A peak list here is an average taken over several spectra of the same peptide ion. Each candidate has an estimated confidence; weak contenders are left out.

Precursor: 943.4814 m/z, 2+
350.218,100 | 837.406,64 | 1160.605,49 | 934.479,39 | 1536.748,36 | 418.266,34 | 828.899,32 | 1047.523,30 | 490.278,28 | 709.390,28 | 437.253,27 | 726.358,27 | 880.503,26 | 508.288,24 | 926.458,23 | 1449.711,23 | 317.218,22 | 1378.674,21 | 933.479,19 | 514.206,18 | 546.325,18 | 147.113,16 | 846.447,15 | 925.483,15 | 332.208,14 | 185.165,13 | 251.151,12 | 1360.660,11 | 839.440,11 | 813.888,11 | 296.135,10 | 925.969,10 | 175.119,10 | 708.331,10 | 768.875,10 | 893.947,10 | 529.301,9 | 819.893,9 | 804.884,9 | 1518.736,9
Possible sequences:
- VLHSAW[Dioxidation]LNSHYQTGLK	99%
Modified residues: dioxidation on W6 | Formula: C85H128N24O25 | Calculated monoisotopic mass: 1884.9482 Da | From protein: Magnesium-transporting ATPase, P-type 1 (mgtA, P0ABB8) | Residues: 399-414 | Species: Escherichia coli | Stretches of unproven order: none
Interpreted peaks: 147.113: y1 +K, 317.218: y3 +GL, 418.266: y4 +T, 546.325: y5 +Q, 709.390: y6 +Y, 846.447: y7 +H, 933.479: y8 +S, 1047.523: y9 +N, 1160.605: y10 +L, 1378.674: y11 +W[Dioxidation], 1449.711: y12 +A, 1536.748: y13 +S, 768.875: y13(2+), 837.406: y14(2+) +H, 893.947: y15(2+) +L, 350.218: b3 +VLH, 437.253: b4 +S, 508.288: b5 +A, 726.358: b6 +W[Dioxidation], 839.440: b7 +L, 813.888: b14(2+), 529.301: y5-NH3, 1360.660: y11-H2O, 1518.736: y13-H2O, 828.899: y14-NH3(2+), 332.208: b3-H2O, 490.278: b5-H2O, 804.884: b14-H2O(2+), 185.165: a2, 934.479: precursor-H2O(2+), 251.151: int. LH, 296.135: int. HSA, 514.206: int. HSAW[Dioxidation]

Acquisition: The sample analysed here came from Escherichia coli. Fragmentation | HCD.